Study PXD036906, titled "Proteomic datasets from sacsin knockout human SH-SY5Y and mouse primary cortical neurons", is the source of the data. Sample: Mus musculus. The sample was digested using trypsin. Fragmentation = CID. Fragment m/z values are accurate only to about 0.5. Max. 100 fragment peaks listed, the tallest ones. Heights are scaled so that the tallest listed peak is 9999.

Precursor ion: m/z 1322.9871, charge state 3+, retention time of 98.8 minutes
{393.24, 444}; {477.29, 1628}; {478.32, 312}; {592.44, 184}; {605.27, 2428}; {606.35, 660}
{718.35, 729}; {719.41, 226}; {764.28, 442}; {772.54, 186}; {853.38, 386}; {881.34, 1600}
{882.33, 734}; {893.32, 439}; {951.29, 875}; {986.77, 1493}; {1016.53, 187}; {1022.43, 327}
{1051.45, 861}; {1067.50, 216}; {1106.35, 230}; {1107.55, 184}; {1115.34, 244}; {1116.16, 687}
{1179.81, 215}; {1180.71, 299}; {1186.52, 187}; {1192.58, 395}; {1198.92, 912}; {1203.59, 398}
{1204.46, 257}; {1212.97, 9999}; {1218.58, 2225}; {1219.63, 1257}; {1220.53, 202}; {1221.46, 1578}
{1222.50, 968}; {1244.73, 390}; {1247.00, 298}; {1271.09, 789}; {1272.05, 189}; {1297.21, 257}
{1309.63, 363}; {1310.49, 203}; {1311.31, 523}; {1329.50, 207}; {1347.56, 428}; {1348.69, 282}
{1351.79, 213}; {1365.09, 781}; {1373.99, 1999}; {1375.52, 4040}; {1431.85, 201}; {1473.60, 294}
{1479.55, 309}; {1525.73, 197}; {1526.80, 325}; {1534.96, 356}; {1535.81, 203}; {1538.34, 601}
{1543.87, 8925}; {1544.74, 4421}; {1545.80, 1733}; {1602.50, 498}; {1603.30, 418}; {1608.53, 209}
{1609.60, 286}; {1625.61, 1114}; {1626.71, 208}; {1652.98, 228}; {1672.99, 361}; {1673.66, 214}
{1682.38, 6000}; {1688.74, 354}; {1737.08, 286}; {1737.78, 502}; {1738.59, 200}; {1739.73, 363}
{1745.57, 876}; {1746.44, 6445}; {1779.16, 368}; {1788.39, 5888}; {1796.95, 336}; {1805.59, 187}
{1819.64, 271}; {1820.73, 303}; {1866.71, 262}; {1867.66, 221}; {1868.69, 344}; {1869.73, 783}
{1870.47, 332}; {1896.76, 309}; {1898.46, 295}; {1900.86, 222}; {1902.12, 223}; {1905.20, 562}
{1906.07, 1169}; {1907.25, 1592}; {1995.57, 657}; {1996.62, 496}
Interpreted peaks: 477.29 [y2+ +TK(+229.16)], 1022.43 [y7+], 1218.58 [y9+ +PV], 1347.56 [y10+ +E], 951.29 [y13++ +K(+229.16)PV], 986.77 [y14++ +A], 1051.45 [y15++ +E], 1244.73 [y18++ +EEE], 1373.99 [y20++ +EE], 1625.61 [y24++], 393.24 [b1+ +(+229.16)-Y], 605.27 [b3+ +PD], 718.35 [b4+ +L], 881.34 [b5+ +Y], 1221.46 [b8+ +PQD], 1479.55 [b10+ +EE], 1737.78 [b12+ +EE], 1866.71 [b13+ +E], 1212.97 [b16++ +EAK(+229.16)], 1375.52 [b19++ +PVE], 1652.98 [b24++], 1745.57 [b26++ +AD], 1526.80 [y12-NH3+], 853.38 [a5+], 1543.87 [y23++ or y12+], 478.32 [y2+ isotope], 606.35 [b3+ isotope], 719.41 [b4+ isotope], 882.33 [b5+ isotope], 1219.63 [y9+ isotope], 1222.50 [b8+ isotope], 1348.69 [y10+ isotope], 1738.59 [b12+ isotope], 1867.66 [b13+ isotope]
Interpretation: (+229.16)-YPDLYPQDEEEEEEAK(+229.16)PVEPVEETADTK(+229.16) - very high
Chemical formula: C166[13C]12H271N34[15N]3O64
Calculated monoisotopic mass: 3965.9402 Da
Intensity explained: 51%
Organism: Mus musculus